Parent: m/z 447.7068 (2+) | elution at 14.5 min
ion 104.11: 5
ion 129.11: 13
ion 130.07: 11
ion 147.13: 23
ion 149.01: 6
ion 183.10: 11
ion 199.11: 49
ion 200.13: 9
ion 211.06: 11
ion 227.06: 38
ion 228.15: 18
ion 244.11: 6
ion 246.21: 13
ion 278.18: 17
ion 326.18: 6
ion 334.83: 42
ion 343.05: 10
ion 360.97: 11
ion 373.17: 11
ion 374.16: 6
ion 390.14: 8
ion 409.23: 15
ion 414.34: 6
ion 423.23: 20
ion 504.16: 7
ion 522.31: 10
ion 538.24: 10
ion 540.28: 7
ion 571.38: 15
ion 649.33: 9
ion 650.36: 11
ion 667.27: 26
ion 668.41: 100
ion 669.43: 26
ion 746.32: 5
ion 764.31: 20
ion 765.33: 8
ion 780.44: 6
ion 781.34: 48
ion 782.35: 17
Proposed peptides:
  LNEEMMK	99%
PTMs: none
Chemical formula: C36H63N9O13S2
Theoretical neutral mass: 893.3987 Da
Precursor error: +0.4 ppm
Cleavages seen: 6 of 6
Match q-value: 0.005
Species: Ruminiclostridium cellulolyticum
Measured neutral mass: 893.399 Da
Peak labels: [(147.13, "y1"), (278.18, "y2"), (409.23, "y3"), (538.24, "y4"), (667.27, "y5"), (781.34, "y6"), (228.15, "b2"), (129.11, "y1-H2O"), (649.33, "y5-H2O"), (764.31, "y6-NH3"), (211.06, "b2-NH3"), (104.11, "imm M"), (765.33, "y6-NH3 iso1"), (782.35, "y6 iso1")]

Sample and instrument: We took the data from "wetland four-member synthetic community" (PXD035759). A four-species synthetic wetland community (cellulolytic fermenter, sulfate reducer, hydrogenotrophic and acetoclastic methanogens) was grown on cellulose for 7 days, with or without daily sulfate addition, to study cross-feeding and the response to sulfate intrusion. Recorded for this sample: organism: Ruminiclostridium cellulolyticum + Desulfovibrio vulgaris + Methanospirillum hungatei + Methanosaeta concilii; strain: H10 + Hildenborough + JF-1 + GP6; material: cells (quad-culture cell pellet); medium: modified VM medium with 10 g/L cellulose. Protease used: trypsin. The measurements used LTQ Orbitrap Elite as the mass spectrometer and HCD for fragmentation. Fragment tolerance: 0.5 m/z.